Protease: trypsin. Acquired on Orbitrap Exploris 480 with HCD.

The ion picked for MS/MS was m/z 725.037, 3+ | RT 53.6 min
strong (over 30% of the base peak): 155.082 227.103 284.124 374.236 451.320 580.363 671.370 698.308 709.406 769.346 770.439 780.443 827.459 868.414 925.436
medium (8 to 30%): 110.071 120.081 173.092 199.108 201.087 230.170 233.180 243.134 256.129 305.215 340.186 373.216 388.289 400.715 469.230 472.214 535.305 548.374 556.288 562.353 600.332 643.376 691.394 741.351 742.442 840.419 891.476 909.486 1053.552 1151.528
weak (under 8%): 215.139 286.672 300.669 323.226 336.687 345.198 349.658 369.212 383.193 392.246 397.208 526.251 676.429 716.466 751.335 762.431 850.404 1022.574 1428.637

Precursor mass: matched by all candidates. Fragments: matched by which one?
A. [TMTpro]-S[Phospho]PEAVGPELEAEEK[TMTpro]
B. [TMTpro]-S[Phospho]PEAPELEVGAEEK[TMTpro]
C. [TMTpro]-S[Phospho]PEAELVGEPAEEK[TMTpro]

[TMTpro]-S[Phospho]PEAVGPELEAEEK[TMTpro], choice A. Looking at matched b and y ions, we get 12 for A, 7 for B and 7 for C.

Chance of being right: 99%
Identified fragments: 451.320 y1+, 580.363 y2+, 709.406 y3+, 780.443 y4+, 909.486 y5+, 1022.574 y6+, 472.214 b1+, 698.308 b3+, 769.346 b4+, 868.414 b5+, 925.436 b6+, 1151.528 b8+, 562.353 y2-H2O+, 691.394 y3-H2O+, 762.431 y4-H2O+, 891.476 y5-H2O+, 600.332 b3-H3PO4+, 671.370 b4-H3PO4+, 751.335 b4-H2O+, 770.439 b5-H3PO4+, 850.404 b5-H2O+, 827.459 b6-H3PO4+, 1053.552 b8-H3PO4+, 741.351 a4+, 840.419 a5+, 155.082 internal GP, 173.092 internal EA-CO, 199.108 internal PE-CO, 201.087 internal EA, 215.139 internal EL-CO, 227.103 internal PE, 243.134 internal EL, 284.124 internal GPE, 340.186 internal PEL, 383.193 internal VGPE, 397.208 internal PEAV, 469.230 internal PELE, 305.215 tag ion